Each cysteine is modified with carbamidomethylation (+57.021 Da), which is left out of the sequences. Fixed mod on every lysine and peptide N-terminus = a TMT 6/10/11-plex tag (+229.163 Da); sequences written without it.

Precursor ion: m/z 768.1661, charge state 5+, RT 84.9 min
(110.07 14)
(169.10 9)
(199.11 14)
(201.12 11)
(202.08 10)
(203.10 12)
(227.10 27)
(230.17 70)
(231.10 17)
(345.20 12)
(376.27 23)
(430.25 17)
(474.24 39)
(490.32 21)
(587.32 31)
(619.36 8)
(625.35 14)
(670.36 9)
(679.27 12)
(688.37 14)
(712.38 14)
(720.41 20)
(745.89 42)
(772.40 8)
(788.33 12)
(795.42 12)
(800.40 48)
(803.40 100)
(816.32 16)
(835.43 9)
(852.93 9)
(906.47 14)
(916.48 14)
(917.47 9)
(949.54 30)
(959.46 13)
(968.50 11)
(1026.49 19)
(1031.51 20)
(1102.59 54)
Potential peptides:
* DELTDLDQSNVTEETPEGEEHHPVADTENK 99%
Chemical formula: C154[13C]8H252N40[15N]2O65
Monoisotopic mass: 3835.7914 Da
Error: +0.7 ppm
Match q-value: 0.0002
Organism: Homo sapiens
Order not shown by the fragments: Q8-T15, P16-H22, P23-V24
Identified fragments: 110.07: H immonium, 199.11: int TP, 201.12: int VT, 202.08: int SN, 203.10: int TE-CO, 227.10: int PE, 230.17: whole tag, 231.10: int TE, 345.20: b1+, 376.27: y1+, 474.24: b2+, 490.32: y2+, 587.32: b3+, 619.36: y3+, 670.36: b4-H2O+, 679.27: int PEGEEH, 688.37: b4+, 720.41: y4+, 803.40: b5+, 835.43: y5+, 906.47: y6+, 916.48: b6+, 959.46: y15++, 1031.51: b7+, 1102.59: y8+

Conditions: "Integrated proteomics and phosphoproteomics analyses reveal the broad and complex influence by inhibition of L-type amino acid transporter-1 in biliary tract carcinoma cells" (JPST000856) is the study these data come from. The analysed material came from Homo sapiens. Conditions of this sample: strain: KKU-213; material: biliary tract cancer cells; extract: whole proteome. Proteolysis was carried out with trypsin. MS/MS acquired on Q Exactive.